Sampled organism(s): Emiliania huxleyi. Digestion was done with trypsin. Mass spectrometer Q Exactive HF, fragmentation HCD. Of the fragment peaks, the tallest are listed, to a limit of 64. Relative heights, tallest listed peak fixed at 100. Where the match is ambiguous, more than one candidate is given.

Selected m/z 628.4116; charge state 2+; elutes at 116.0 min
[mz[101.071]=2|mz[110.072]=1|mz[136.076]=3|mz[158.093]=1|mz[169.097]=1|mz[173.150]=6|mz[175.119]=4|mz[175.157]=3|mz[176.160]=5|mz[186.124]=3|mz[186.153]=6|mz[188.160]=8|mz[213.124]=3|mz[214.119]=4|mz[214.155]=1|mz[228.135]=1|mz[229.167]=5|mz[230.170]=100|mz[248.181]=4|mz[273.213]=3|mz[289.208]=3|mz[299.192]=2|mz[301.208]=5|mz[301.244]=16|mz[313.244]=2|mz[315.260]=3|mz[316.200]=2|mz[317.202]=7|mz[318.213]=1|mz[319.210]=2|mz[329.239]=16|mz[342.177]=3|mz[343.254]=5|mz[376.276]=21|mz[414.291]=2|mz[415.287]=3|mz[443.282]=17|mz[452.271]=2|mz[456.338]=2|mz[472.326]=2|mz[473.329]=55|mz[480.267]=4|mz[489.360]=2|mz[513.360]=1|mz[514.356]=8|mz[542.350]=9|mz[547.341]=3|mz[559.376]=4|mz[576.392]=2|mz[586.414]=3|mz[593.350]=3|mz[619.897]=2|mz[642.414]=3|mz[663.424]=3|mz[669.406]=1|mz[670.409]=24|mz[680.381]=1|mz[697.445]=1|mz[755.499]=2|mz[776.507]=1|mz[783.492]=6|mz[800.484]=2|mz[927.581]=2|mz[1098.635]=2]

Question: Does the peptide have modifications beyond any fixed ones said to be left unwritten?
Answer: Yes - a TMT 6/10/11-plex tag on the N-terminus and a TMT 6/10/11-plex tag on K7.

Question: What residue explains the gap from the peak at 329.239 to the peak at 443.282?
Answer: Taking the difference yields 114.043, in agreement with asparagine (N), residue mass 114.043.

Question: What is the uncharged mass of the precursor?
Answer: That works out to 1254.809 Da: (m/z − 1.00728) × 2.

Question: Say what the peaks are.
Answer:
376.276  y_1+
473.329  y_2+
586.414  y_3+
927.581  y_6+
329.239  b_1+
443.282  b_2+
542.350  b_3+
670.409  b_4+
783.492  b_5+
697.445  y_4-NH3+
301.244  a_1+
415.287  a_2+
514.356  a_3+
642.414  a_4+
755.499  a_5+
619.897  precursor-NH3++
186.124  internal NV-CO
214.119  internal NV
228.135  internal VQ
342.177  internal NVQ
101.071  immonium Q
230.170  tag ion

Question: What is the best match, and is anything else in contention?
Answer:
1. (+229.16)-VNVQIPK(+229.16) [firm, 99%]

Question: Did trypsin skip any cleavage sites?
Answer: No, none.

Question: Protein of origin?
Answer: Uncharacterized protein (EHUX00137_LOCUS43947, A0A7S3TTI2), residues 448 to 454; number of other genes with the same peptide: 2.